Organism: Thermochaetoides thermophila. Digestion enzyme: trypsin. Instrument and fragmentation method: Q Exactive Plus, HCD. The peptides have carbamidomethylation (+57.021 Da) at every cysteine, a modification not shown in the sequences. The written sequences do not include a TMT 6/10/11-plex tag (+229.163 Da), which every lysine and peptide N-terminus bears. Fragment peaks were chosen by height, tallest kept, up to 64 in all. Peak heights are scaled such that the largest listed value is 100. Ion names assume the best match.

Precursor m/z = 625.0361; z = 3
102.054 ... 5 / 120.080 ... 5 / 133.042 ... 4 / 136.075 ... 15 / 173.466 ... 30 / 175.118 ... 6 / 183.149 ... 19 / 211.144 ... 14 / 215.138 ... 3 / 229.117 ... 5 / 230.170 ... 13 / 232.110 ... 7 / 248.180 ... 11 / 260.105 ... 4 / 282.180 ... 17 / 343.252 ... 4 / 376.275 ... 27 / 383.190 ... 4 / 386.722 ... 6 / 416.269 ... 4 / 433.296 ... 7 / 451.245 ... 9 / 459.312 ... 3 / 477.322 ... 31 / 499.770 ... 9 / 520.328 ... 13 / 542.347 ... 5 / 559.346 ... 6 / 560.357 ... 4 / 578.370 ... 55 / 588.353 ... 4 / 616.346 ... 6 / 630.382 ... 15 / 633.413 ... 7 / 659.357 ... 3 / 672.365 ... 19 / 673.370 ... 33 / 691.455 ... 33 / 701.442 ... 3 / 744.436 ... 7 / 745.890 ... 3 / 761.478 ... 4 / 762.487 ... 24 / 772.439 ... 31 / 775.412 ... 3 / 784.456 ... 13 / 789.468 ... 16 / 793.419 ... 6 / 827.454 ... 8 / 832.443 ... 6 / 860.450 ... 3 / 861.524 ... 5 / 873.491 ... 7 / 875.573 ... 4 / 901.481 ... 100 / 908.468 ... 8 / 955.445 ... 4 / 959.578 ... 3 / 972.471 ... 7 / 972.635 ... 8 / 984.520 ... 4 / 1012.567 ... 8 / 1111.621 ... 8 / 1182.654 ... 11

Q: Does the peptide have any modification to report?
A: No, none to report.

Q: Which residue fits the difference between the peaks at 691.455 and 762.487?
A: The gap is 71.032, which matches alanine (A), residue mass 71.037.

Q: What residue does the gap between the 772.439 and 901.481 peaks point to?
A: They sit 129.042 apart, and that matches glutamate (E) (residue mass 129.043).

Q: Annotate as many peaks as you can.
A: 376.275 y1 +K, 477.322 y2 +T, 578.370 y3 +T, 691.455 y4 +L, 762.487 y5 +A, 875.573 y6 +L, 972.635 y7 +P, 343.252 b1 +I, 616.346 b4 +GSE, 673.370 b5 +G, 772.439 b6 +V, 901.481 b7 +E, 1111.621 b9 +PL, 1182.654 b10 +A, 560.357 y3-H2O, 459.312 a3, 588.353 a4, 873.491 a7, 183.149 internal PL-CO, 211.144 internal PL, 215.138 internal LT, 229.117 internal VE, 282.180 internal PLA, 383.190 internal GVEP, 102.054 immonium E, 230.170 cleaved tag

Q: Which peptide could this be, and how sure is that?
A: IGSEGVEPLALTTK
Match confidence: very high

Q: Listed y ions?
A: y1, y2, y3, y4, y5, y6 and y7.

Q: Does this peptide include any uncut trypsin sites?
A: None.

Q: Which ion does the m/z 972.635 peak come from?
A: The peak at m/z 972.635 is assigned to y7, which represents the last 7 residues (PLALTTK), charge 1+.